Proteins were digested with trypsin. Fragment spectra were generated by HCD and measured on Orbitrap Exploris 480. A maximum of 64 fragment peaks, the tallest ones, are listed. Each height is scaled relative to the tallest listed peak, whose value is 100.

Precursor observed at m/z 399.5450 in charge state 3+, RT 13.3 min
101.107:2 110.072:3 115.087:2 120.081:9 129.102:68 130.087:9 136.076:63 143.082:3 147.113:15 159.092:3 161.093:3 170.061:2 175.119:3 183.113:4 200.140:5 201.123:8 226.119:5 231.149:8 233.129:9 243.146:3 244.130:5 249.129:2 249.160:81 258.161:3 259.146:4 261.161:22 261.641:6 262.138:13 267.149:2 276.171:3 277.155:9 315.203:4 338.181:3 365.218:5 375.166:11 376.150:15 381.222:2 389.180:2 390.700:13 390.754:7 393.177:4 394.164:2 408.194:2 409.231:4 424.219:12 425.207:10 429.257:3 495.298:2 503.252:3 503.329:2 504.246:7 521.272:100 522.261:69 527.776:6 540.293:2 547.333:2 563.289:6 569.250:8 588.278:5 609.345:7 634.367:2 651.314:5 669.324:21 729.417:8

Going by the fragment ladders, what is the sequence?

The precursor at m/z 399.5450, charge 3+, has a neutral mass of 1195.613 Da.

y series, read from the C-terminus, beginning at water plus a proton (19.018):
y1 175.119: +156.101 = R
y2 338.181: +163.062 = Y
y3 425.207: +87.026 = S
y4 588.278: +163.071 = Y
MH+ exceeds the last y ion by 608.34, corresponding to a stretch of undetermined residues

Reading from the N-terminal end, the b series starts at a proton (1.007):
b2 143.082: +142.075 = maybe A + A
b? 609.345: +466.263 = a stretch of undetermined residues

That gives <gap 142.075><gap 466.263>YSYR; these steps do not settle the rest.

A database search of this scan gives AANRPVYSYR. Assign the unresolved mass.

142.075: AA, 142.074 by calculation
466.263: NRPV, 466.265 by calculation
Its calculated mass is 1195.610 Da, and the precursor gives 1195.613.

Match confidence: 98%
Peak identities:
- 115.09: a(2)
- 136.08: imm(Y)
- 143.08: b(2)
- 175.12: y(1)
- 338.18: y(2)
- 408.19: y(3)-NH3
- 425.21: y(3)
- 503.25: b(9)-NH3++
- 527.78: y(8)++
- 563.29: y(9)++
- 588.28: y(4)
- 609.35: b(6)
- 669.32: y(5)-H2O